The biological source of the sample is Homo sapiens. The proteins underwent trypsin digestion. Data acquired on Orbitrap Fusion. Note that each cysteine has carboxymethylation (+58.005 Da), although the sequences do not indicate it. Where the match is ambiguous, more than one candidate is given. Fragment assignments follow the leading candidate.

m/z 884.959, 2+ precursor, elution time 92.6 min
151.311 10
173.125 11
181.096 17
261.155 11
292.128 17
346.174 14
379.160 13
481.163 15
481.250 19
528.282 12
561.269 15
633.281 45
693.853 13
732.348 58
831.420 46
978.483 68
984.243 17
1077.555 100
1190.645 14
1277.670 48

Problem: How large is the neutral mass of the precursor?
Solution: 1767.903 Da, found by subtracting 1.00728 from the m/z and multiplying the difference by 2.

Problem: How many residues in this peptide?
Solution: Number of residues: 16.

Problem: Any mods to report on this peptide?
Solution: No modifications to list.

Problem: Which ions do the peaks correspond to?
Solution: 261.155 [y2], 633.281 [y6], 732.348 [y7], 831.420 [y8], 978.483 [y9], 1077.555 [y10], 1190.645 [y11], 1277.670 [y12], 346.174 [b3-H2O], 561.269 [b5-H2O], 173.125 [a2], 292.128 [int. YQ], 379.160 [int. SYQ]

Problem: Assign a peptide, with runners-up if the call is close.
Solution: LSYQSIVFVVGGEENK
ID confidence: 99%

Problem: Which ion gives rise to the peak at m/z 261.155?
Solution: You are looking at y2 at m/z 261.155, which corresponds to the last 2 residues (NK), charge 1+.